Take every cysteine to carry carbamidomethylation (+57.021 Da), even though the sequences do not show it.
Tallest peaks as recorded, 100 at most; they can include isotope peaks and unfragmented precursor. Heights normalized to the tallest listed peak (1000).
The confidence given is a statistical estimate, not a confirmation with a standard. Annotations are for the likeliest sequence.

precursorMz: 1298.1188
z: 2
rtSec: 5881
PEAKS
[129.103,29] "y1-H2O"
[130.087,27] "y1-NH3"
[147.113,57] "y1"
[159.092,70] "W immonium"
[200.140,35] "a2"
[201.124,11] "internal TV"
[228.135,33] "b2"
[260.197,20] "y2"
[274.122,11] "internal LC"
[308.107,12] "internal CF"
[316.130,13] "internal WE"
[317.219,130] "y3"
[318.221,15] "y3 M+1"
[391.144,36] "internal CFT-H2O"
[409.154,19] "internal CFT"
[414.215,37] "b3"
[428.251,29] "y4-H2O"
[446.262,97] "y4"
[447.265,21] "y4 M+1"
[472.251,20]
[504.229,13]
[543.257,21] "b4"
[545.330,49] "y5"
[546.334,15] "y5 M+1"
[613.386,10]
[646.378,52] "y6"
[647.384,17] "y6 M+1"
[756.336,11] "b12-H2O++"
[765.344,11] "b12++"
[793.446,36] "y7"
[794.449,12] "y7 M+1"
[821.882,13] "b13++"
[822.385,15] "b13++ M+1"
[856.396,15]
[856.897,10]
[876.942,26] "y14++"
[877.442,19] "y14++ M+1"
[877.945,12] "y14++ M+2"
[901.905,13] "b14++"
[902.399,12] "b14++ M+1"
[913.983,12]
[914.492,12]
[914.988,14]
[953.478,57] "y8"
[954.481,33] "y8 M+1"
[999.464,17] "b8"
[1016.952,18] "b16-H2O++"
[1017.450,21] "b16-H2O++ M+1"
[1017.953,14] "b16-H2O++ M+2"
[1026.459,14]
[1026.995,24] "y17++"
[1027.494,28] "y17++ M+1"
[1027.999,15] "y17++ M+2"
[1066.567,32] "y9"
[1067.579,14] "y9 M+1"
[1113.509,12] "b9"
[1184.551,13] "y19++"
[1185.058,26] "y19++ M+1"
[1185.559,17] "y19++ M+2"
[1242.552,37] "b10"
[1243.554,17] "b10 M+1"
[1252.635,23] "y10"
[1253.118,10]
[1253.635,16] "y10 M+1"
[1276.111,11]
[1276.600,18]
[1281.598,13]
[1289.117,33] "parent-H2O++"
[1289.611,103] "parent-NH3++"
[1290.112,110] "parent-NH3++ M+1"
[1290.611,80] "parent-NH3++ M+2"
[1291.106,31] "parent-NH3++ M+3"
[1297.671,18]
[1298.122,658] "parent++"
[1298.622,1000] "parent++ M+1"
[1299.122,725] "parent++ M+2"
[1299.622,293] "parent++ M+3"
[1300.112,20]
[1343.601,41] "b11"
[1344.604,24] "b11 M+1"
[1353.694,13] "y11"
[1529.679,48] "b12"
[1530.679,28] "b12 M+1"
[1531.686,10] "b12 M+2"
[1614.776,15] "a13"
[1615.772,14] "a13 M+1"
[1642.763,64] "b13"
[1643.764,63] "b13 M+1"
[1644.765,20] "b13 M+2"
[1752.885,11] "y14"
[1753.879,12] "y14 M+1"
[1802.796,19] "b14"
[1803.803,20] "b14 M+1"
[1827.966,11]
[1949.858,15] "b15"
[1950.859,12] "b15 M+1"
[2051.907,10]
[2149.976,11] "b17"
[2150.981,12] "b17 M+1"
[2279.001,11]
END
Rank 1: NLWEANDRNETWLCFTVEGIK (99%)
Modified residues: only the fixed ones
Molecular formula: C115H171N31O36S
Calculated mass: 2594.2224 Da
Stretches of unproven order: N1-L2, A5-D7

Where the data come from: The sample was obtained from Homo sapiens. Digestion protease: trypsin. Frag. method: HCD.